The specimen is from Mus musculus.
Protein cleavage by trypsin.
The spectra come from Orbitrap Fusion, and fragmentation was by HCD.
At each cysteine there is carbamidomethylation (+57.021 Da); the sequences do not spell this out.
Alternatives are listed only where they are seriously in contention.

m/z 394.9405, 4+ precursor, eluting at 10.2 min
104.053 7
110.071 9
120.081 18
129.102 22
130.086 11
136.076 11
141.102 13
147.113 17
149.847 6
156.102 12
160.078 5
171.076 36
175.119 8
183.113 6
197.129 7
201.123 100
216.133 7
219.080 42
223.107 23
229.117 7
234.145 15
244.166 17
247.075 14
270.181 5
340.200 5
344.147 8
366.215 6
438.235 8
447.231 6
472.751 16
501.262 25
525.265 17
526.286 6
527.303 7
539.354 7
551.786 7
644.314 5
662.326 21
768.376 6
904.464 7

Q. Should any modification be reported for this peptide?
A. Yes, the following: a diglycine remnant of ubiquitin on K7.

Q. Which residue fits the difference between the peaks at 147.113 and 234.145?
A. Observed difference: 87.032. Matching residue: serine (S). Residue mass: 87.032.

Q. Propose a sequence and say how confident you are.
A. {"DIDMTPK[+114.0429]HSGFSK": 0.99}

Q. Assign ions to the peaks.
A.
104.053	imm M
110.071	imm H
120.081	imm F
129.102	y1-18
130.086	y1-17
147.113	y1
201.123	a2
216.133	y2-18
219.080	int DM-28
229.117	b2
234.145	y2
247.075	int DM
340.200	int PK[+114.0429]
344.147	b3
438.235	y4
501.262	y8^2
525.265	y5
551.786	y9^2
644.314	y6-18
662.326	y6
768.376	int PK[+114.0429]HSGF
904.464	y7

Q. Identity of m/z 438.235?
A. m/z 438.235 represents y4, namely the last 4 residues (GFSK), charge 1+.

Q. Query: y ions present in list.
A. y1, y2, y4, y5, y6, y7, y8 and y9.

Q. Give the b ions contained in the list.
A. b2 and b3.